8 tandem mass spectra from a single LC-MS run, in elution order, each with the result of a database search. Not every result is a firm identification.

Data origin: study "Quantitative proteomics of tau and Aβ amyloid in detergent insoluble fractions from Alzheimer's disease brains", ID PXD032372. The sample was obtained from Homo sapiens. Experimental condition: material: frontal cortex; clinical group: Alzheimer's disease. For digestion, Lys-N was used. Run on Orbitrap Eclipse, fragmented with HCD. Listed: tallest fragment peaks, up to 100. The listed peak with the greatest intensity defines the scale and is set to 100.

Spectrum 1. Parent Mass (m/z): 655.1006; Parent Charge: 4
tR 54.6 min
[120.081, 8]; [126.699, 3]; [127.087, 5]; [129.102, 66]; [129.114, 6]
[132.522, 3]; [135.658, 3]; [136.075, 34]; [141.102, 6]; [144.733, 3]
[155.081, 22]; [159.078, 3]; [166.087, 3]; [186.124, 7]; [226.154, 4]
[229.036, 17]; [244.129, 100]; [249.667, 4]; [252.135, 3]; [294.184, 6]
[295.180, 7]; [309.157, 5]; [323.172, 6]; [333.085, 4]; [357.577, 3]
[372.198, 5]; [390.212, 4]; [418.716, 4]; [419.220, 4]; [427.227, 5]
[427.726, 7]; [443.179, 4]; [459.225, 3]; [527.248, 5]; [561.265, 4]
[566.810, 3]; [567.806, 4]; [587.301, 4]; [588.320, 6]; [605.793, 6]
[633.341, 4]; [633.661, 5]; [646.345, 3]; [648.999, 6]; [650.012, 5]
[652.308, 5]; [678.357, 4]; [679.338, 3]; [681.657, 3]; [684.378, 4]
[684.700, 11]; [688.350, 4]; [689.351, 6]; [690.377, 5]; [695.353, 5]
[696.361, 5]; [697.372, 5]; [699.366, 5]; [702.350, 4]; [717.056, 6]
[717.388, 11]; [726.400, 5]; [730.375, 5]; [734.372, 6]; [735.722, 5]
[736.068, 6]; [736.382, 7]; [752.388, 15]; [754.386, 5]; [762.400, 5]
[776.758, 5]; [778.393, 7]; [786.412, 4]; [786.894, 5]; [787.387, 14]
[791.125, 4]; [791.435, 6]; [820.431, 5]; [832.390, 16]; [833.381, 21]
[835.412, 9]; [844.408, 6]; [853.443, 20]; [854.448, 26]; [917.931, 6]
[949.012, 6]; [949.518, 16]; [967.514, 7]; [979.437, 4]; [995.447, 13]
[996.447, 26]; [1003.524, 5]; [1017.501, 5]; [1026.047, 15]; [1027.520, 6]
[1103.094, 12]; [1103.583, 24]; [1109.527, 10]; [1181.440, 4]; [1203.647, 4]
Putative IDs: {"KIVFNDASKEAGPKPLGSGPGPGPAPGA via the M+1 peak": "90%"}
Marked peaks: 120.08 imm(F); 244.13 y3; 566.81 b10++; 684.38 b21+++; 717.39 b6; 734.37 y18-NH3++; 735.72 b23+++; 949.01 b19++; 949.52 b19++ isotope; 1026.05 b21++; 1103.09 b23++; 1203.65 b11

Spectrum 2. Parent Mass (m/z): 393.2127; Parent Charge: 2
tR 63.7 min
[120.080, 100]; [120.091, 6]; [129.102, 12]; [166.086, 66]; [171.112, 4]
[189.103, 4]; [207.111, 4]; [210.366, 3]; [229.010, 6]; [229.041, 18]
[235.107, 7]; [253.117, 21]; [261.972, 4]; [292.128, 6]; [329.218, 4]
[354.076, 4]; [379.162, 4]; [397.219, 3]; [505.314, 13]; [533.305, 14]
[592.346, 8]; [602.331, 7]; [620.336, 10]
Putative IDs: {"KLSGFSF": "95%"}
Marked peaks: 120.08 imm(F); 166.09 y1; 235.11 y2-H2O; 253.12 y2; 292.13 int. SGF; 329.22 b3; 379.16 int. SGFS; 505.31 a5; 533.31 b5; 592.35 a6; 602.33 b6-H2O; 620.34 b6

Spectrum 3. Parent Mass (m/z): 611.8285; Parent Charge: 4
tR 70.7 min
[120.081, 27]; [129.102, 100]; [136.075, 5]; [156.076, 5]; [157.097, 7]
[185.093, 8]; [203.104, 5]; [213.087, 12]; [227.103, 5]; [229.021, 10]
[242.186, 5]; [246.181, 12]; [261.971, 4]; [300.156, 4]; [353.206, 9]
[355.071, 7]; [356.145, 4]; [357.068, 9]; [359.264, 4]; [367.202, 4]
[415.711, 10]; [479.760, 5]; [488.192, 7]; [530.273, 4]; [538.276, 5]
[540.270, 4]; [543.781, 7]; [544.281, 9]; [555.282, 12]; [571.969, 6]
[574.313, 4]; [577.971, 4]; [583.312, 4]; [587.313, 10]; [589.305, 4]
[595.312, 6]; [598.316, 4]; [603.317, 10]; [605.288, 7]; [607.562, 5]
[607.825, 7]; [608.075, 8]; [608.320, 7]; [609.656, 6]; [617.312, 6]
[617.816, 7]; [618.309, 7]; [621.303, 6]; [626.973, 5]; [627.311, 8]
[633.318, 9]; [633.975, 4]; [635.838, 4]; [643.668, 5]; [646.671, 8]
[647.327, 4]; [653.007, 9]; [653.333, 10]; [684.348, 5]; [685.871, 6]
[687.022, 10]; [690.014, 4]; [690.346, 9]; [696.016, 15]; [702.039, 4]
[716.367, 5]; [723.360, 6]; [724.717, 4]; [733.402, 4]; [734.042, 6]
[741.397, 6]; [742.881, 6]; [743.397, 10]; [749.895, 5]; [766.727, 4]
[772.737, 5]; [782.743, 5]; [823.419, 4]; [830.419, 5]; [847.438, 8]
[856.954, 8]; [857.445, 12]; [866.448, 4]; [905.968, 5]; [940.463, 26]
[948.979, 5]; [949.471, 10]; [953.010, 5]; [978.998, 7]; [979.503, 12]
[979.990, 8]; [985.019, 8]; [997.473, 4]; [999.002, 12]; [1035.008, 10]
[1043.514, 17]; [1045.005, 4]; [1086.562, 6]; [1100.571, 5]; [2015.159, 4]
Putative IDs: {"KDRFSVNLDVKH[Carbamidomethyl]FSPEELKV": "20%", "KDRFSVNLDVKHFSPE[Carbamidomethyl]ELKV": "10%", "KDRFSVNLDVK[Carbamidomethyl]HFSPEELKV": "10%", "something unlisted": "60%"}
Localization is not certain.
Marked peaks (top candidate): 120.08 imm(F); 227.10 b2-NH3; 246.18 y2; 356.15 int. PEE; 359.26 y3; 367.20 b6++; 415.71 b7-NH3++; 530.27 b4-NH3; 538.28 b9++; 607.56 prec-NH3++++; 617.31 b5-NH3; 635.84 y10++; 653.01 b16+++; 696.02 b17+++; 716.37 b6-NH3; 733.40 b6; 742.88 y12++; 772.74 y19+++; 830.42 b7-NH3; 847.44 b7; 856.95 b14-H2O++; 857.45 b14-NH3++; 905.97 b15-NH3++; 979.00 b16++; 979.50 b16++ isotope; 1035.01 b17-NH3++; 1043.51 b17++

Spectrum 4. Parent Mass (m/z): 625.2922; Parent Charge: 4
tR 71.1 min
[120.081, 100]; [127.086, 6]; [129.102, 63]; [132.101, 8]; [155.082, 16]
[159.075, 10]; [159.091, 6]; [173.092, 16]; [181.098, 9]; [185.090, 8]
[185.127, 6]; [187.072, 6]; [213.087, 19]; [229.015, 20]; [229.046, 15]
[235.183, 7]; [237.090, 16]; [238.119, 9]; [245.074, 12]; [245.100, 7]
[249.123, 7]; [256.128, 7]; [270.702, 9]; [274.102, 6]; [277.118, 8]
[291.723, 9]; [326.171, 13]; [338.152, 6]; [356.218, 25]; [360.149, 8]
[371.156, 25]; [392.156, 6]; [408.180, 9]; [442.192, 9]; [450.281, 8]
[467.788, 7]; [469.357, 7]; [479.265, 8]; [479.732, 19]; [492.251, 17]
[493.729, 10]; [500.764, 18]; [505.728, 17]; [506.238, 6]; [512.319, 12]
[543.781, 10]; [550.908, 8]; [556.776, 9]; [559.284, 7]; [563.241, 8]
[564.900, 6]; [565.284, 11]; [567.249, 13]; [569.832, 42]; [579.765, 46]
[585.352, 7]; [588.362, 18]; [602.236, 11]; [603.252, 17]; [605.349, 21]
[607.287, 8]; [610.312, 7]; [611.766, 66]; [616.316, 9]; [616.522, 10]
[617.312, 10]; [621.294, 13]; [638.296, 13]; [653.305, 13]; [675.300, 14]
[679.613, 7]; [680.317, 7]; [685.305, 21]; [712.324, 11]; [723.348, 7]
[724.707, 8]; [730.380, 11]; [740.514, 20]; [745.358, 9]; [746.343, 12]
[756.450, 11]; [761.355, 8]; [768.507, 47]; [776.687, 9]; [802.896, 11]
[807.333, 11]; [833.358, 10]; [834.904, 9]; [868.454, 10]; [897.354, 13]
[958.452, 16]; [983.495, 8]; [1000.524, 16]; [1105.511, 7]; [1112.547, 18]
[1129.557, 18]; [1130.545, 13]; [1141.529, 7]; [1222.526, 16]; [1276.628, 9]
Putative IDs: {"[Carbamyl]-KLRFPAEDEFPDLSAHNNHM[Oxidation]A": "25%", "K[Carbamyl]LRFPAEDEFPDLSAHNNHM[Oxidation]A": "15%", "something unlisted": "60%"}
Localization is not certain.
Marked peaks (top candidate): 120.08 imm(F); 173.09 y2-CH4SO; 237.09 y2; 326.17 int. PDL; 408.18 y11+++; 492.25 b8-NH3++; 500.76 b8++; 505.73 y9++; 556.78 b9-NH3++; 563.24 y10++; 565.28 b9++; 579.77 y11-CH4SO++; 588.36 b4; 602.24 y5; 603.25 y11-NH3++; 611.77 y11++; 653.31 y12-CH4SO++; 675.30 y6-CH4SO; 685.31 y12++; 756.45 b6; 807.33 y14++; 897.35 y8; 983.50 b8-NH3; 1000.52 b8; 1112.55 b9-NH3; 1129.56 b9; 1222.53 y11; 1276.63 b10

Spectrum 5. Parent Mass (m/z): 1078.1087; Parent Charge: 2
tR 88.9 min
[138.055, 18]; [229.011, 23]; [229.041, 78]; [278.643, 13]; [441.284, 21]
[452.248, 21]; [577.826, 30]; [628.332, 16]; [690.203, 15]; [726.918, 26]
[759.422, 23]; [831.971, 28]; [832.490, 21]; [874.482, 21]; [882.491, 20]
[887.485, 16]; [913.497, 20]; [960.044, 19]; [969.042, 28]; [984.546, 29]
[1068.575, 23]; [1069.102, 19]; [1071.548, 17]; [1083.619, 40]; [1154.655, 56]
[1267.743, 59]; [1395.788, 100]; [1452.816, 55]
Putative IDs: {"KGSRIEIEAVAIQGPLTTASL via the M+1 peak": "90%"}
Marked peaks: 577.83 b11++; 726.92 b14++; 759.42 y8; 831.97 b16++; 882.49 b17++; 887.49 y9; 913.50 b8; 960.04 b19-NH3++; 984.55 b9; 1069.10 prec-NH3++; 1083.62 b10; 1154.66 b11; 1267.74 b12; 1395.79 b13; 1452.82 b14

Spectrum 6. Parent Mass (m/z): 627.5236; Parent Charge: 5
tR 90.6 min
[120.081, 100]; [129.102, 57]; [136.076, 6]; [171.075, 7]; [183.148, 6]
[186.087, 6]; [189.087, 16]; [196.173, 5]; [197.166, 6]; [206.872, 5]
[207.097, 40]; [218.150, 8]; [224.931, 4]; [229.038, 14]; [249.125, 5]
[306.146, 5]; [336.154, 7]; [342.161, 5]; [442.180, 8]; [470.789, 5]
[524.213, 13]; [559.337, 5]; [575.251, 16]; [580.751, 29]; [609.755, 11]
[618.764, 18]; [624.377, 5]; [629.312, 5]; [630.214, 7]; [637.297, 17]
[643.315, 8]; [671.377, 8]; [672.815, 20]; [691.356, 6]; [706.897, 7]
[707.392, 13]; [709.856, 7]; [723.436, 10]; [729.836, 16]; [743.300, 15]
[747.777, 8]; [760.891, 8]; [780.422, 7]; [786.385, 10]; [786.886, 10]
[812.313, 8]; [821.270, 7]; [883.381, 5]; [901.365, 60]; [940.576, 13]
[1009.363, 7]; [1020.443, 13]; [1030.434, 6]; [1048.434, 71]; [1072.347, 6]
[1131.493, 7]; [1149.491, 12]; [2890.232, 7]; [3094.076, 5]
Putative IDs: {"KC[Carbamidomethyl]HDFQC[Carbamidomethyl]ALLANLFASEGQPGKVIEVKA via the M+3 peak": "90%"}
Marked peaks: 120.08 imm(F); 218.15 y2; 306.15 int. FAS; 470.79 y9++; 524.21 b8++; 559.34 y5; 580.75 b9++; 624.38 int. PGKVIE; 637.30 b10++; 671.38 y13++; 672.82 b11++; 706.90 y14++; 707.39 y14++ isotope; 729.84 b12++; 780.42 y15++; 786.39 b13++; 786.89 b13++ isotope; 940.58 y9

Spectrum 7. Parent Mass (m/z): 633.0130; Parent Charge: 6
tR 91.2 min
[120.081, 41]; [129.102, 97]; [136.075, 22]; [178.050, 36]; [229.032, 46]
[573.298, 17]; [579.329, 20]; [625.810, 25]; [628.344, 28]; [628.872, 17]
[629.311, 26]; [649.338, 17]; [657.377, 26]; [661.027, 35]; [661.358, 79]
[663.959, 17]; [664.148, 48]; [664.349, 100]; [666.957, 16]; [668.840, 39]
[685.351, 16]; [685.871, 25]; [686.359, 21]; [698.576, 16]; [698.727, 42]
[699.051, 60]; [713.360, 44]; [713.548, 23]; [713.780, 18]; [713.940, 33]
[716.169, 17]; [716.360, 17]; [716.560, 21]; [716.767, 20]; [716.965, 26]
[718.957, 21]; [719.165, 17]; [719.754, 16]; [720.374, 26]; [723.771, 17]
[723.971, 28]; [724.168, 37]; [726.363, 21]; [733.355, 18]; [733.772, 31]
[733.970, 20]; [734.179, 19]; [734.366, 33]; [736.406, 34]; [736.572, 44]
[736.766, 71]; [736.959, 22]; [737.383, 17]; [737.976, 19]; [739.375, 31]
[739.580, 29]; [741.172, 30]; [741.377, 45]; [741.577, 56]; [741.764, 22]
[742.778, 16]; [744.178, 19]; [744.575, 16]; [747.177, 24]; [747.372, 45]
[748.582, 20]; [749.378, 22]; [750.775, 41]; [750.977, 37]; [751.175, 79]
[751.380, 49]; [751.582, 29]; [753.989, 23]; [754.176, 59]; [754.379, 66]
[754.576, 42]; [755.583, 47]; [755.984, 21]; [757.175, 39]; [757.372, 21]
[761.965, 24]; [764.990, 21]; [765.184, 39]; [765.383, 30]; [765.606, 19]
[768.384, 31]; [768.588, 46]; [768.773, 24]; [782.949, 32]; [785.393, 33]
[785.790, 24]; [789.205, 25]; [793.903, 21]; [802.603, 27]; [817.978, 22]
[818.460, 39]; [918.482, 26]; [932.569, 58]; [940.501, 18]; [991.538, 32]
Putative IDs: {"KLIQHAQIPPEDSEIITNMAHLGVPIVTDSTLRR": "90%"}
Marked peaks: 579.33 y10++; 628.87 y11++; 657.38 y12++; 661.03 y18+++; 661.36 y18+++ isotope; 685.87 b12++; 698.73 y19+++; 720.37 b19+++; 736.41 y20+++; 785.39 b14-NH3++; 793.90 b14++; 817.98 y15++; 932.57 b8; 940.50 y17++

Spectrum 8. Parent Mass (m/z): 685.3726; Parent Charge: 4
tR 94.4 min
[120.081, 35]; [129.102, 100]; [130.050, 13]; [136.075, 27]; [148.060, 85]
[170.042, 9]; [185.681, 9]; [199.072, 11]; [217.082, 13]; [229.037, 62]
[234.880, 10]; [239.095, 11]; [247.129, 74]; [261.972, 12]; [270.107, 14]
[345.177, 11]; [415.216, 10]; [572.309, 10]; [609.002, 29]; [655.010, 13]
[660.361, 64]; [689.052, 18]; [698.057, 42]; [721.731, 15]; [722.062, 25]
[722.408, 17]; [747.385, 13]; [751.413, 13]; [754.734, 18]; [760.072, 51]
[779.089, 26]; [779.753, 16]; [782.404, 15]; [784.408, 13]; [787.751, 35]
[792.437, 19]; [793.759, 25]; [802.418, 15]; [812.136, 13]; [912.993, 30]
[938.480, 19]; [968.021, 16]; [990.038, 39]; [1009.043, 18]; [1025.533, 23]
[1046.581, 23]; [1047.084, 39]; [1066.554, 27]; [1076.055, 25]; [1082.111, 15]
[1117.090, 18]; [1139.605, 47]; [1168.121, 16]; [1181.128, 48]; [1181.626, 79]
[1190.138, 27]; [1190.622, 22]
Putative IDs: {"KTN[Deamidated]GITPRRWLLLC[Carbamidomethyl]NPGLADTIVE": "80%", "something unlisted": "20%"}
Marked peaks: 130.05 y1-H2O; 148.06 y1; 199.07 int. TN[Deamidated]-H2O; 217.08 int. TN[Deamidated]; 247.13 y2; 345.18 b3; 609.00 b15+++; 660.36 b17+++; 698.06 b18+++; 721.73 b19+++; 722.06 b19+++ isotope; 760.07 b20+++; 779.75 y20+++; 793.76 b21+++; 912.99 b15++; 990.04 b17++; 1046.58 b18++; 1047.08 b18++ isotope; 1082.11 b19++; 1139.61 b20++; 1181.13 b21-H2O++; 1181.63 b21-NH3++; 1190.14 b21++